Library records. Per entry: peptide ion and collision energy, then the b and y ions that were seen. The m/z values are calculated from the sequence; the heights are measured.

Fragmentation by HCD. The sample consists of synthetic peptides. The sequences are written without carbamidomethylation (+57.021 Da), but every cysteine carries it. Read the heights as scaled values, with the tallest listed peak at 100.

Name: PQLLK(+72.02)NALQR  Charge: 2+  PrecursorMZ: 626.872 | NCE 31
* 175.119 -> 100 y1
* 226.119 -> 92 b2
* 301.174 -> 2 y5++
* 303.178 -> 4 y2
* 339.203 -> 45 b3
* 401.233 -> 3 y6++
* 416.262 -> 6 y3
* 452.287 -> 5 b4
* 457.775 -> 5 y7++
* 487.299 -> 18 y4
* 514.317 -> 4 y8++
* 539.816 -> 1 b9++
* 601.342 -> 18 y5
* 652.403 -> 1 b5
* 766.446 -> 1 b6
* 801.458 -> 33 y6
* 837.483 -> 1 b7
* 914.542 -> 43 y7
* 1027.626 -> 58 y8
* 1078.625 -> 1 b9
* 1155.684 -> 12 y9

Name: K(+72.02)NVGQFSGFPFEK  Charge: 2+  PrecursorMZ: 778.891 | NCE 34
* 147.113 -> 7 y1
* 276.155 -> 16 y2
* 315.166 -> 61 b2
* 414.235 -> 23 b3
* 417.211 -> 3 b7++
* 423.224 -> 9 y3
* 471.256 -> 4 b4
* 520.277 -> 100 y4
* 667.345 -> 7 y5
* 724.366 -> 14 y6
* 811.398 -> 21 y7
* 958.467 -> 20 y8
* 1086.526 -> 4 y9
* 1143.547 -> 37 y10
* 1242.615 -> 19 y11
* 1356.658 -> 5 y12

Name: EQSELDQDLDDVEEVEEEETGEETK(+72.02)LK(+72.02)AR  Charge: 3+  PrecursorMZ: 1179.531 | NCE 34
* 175.119 -> 100 y1
* 246.156 -> 67 y2
* 258.108 -> 18 b2
* 446.272 -> 82 y3
* 474.183 -> 19 b4
* 559.356 -> 59 y4
* 759.472 -> 35 y5
* 860.520 -> 42 y6
* 989.563 -> 53 y7
* 1118.605 -> 38 y8
* 1175.627 -> 98 y9
* 1276.674 -> 58 y10
* 1405.717 -> 36 y11